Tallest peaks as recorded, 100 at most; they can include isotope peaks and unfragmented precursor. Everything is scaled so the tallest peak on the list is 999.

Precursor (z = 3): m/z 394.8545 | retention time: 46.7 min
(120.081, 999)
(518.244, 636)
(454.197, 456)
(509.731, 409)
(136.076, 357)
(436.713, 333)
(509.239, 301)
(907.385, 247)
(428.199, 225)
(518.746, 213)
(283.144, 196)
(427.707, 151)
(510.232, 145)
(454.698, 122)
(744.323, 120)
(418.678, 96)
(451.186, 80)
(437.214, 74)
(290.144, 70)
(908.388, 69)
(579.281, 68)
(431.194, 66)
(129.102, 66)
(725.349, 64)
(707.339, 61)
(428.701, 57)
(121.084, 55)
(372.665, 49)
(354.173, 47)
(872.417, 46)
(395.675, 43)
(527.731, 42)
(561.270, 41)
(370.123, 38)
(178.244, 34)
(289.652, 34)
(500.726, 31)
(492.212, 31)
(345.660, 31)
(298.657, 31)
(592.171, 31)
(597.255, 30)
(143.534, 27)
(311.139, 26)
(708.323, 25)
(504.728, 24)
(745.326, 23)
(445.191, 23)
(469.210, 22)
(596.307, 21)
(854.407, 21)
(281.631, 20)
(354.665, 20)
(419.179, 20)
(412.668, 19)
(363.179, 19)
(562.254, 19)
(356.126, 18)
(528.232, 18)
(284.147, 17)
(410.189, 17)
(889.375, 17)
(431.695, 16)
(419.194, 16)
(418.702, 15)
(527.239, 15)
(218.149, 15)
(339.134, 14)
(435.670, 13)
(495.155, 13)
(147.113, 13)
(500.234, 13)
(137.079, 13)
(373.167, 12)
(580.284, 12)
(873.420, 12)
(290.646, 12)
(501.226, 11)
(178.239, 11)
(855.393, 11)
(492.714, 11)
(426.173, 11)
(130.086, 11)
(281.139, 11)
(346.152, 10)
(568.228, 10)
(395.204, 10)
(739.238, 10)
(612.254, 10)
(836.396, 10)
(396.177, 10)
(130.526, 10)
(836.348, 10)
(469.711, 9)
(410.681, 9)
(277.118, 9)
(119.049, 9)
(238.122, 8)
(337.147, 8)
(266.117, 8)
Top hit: no reliable match

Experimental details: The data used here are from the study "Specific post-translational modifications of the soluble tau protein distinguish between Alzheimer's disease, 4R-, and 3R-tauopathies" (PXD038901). The sample was prepared from Homo sapiens. Sample details: material: post mortem brain cortex. The sample was digested using trypsin. Note that the data were acquired on Orbitrap Fusion Lumos with HCD fragmentation.